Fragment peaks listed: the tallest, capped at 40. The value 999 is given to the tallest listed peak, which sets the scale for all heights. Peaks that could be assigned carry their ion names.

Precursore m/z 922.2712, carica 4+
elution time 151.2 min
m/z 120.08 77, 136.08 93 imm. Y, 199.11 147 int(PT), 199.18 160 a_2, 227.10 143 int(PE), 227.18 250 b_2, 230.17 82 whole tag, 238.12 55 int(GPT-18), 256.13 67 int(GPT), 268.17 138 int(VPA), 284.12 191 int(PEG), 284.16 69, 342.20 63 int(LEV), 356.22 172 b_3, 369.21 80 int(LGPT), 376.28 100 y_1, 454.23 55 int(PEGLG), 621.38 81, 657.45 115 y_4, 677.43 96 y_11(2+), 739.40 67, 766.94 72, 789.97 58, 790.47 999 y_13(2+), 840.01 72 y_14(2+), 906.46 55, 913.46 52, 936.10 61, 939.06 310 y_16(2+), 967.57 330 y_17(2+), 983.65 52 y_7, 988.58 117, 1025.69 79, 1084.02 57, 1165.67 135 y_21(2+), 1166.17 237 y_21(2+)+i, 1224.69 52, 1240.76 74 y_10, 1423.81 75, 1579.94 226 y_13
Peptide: LLEVPAVLTEQYPEGLGPTVPELGAEGLRPLAK(tmt) (90%)
Precursor error: +0.3 ppm; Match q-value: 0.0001; Order not shown by the fragments: V4-Y12, P13-L16, P18-T19, P21-E22, G24-E26, G27-R29, P30-A32

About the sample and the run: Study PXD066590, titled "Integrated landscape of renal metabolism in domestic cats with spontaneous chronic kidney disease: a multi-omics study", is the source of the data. The biological material was derived from Felis catus. The sample: material: kidney medulla. Protease used: trypsin. Acquisition was done on Orbitrap Fusion Lumos.